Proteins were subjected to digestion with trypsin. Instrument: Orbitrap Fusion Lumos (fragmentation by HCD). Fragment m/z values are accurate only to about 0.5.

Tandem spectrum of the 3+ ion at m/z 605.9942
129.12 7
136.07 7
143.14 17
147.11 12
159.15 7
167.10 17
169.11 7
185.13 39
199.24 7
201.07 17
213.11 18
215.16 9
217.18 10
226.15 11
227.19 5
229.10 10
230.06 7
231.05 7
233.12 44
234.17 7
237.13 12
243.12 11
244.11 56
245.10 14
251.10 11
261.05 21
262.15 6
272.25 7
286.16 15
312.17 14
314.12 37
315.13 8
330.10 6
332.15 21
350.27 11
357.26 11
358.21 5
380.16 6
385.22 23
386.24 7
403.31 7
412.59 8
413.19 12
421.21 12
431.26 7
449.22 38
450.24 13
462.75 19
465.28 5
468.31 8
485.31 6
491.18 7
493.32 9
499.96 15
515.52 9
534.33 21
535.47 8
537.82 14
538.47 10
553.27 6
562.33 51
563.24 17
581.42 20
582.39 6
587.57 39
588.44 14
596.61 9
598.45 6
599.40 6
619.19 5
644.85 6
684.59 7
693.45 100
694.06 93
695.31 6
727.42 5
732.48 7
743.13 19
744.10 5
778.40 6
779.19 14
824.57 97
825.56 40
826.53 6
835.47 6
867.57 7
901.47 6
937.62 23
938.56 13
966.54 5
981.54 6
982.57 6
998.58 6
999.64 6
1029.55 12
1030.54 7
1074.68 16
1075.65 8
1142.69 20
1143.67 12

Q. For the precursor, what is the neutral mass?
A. Taking the proton mass 1.00728 off the m/z and then multiplying by 3 gives 1814.961 Da.

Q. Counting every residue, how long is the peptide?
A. The peptide is 16 residues long.

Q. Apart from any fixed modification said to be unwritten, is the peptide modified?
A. No, nothing to report.

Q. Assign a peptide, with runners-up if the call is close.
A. EMAVPDVHLPELQLPK
Confidence: 99%

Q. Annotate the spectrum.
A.
y_1-H2O+	129.12
y_1+	147.11
y_2-H2O+	226.15
a_2+	233.12
b_2-H2O+ or y_4++	243.12
y_2+	244.11
b_2+	261.05
b_3-H2O+	314.12
b_3+	332.15
y_3+	357.26
b_4-H2O+ or y_7++	413.19
b_4+	431.26
y_12+++	462.75
y_4-NH3+	468.31
y_4+	485.31
y_9++	537.82
y_5-NH3+	581.42
y_5-NH3+ isotope	582.39
y_10++	587.57
y_5+	598.45
y_11++	644.85
y_12++	693.45
y_6+	727.42
y_13++	743.13
y_7+	824.57
y_7+ isotope	825.56
y_8+	937.62
y_8+ isotope	938.56
y_9+	1074.68
y_9+ isotope	1075.65

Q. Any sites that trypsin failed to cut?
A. No, none.